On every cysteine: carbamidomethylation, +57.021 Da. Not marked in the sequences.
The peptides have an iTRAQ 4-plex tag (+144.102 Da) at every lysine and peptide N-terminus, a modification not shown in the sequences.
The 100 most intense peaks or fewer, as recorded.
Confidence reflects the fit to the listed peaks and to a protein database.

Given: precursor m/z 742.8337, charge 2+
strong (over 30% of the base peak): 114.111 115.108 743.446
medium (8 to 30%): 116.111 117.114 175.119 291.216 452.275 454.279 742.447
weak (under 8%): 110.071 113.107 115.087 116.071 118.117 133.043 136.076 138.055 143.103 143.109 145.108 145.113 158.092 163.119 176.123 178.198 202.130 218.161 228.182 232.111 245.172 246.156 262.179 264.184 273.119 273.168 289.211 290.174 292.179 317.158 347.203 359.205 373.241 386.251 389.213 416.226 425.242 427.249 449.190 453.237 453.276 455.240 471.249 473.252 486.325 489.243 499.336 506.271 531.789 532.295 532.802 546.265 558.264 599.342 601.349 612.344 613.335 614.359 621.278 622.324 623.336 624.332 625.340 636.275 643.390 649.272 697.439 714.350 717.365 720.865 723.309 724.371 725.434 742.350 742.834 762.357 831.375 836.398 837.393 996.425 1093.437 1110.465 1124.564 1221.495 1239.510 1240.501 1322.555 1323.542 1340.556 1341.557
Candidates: {"TENCLSSCVDR": "near certain, 99%"}
Modifications: only the fixed ones
Theoretical neutral mass: 1483.6517 Da
Matched intensity: 43%
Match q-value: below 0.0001
Source protein: Mitochondrial import inner membrane translocase subunit Tim8 B (Timm8b, P62077)
Residues: 52-62
Residues whose order the peaks leave open: S7-C8, V9-D10
Explained peaks: 114.111 (reporter ion), 115.108 (reporter ion), 116.111 (reporter ion), 117.114 (reporter ion), 118.117 (reporter ion iso1), 133.043 (immonium C(cam)), 145.108 (cleaved tag), 158.092 (y1-NH3), 175.119 (y1), 176.123 (y1 iso1), 218.161 (a1), 246.156 (b1), 273.119 (y2-NH3), 347.203 (a2), 389.213 (y3), 489.243 (b3), 621.278 (a4), 636.275 (y5), 649.272 (b4), 723.309 (y6), 742.834 (precursor++), 762.357 (b5), 831.375 (b6-H2O), 836.398 (y7), 996.425 (y8), 1093.437 (y9-NH3), 1110.465 (y9), 1221.495 (y10-H2O), 1239.510 (y10)

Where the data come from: The sample analysed here came from Mus musculus. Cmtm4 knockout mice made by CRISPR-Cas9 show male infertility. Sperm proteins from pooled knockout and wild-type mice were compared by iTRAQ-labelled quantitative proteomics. Recorded for this sample: material: sperm; itraq mix: Cmtm4 knockout and wild type. The digestion used trypsin. Analysis was carried out on Q Exactive.